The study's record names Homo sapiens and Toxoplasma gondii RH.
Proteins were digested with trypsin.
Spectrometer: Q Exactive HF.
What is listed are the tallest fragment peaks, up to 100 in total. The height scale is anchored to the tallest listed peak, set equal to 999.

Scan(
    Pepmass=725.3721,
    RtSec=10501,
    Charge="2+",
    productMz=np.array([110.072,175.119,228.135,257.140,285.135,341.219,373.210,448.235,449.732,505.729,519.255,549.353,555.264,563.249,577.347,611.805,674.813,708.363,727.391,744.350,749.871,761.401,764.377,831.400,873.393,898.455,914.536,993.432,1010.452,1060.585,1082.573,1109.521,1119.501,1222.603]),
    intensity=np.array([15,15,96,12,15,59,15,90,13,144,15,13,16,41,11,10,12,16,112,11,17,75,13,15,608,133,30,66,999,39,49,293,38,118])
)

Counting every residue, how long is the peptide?
Length: 11 residues.

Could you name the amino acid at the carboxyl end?
Arginine, R.

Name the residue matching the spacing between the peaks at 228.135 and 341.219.
Observed 113.084, residue mass 113.084, matched to leucine or isoleucine (L/I).

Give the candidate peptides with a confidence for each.
LNLVHFYDC[+57.0215]LR
Certainty: confident

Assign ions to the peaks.
imm H = 110.07, y1+ = 175.12, b2+ = 228.14, internal-HF-CO = 257.14, internal-HF = 285.14, b3+ = 341.22, y3+ = 448.24, y7++ = 505.73, a5+ = 549.35, y8++ = 555.26, b5+ = 577.35, y9++ = 611.81, y6+ = 873.39, y7-NH3+ = 993.43, y7+ = 1010.45, y8+ = 1109.52, y9+ = 1222.60

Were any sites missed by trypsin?
No, none.

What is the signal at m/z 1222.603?
m/z 1222.603: y9+, the last 9 residues (LVHFYDCLR), charge 1+.

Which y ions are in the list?
y1, y3, y6, y7, y8 and y9.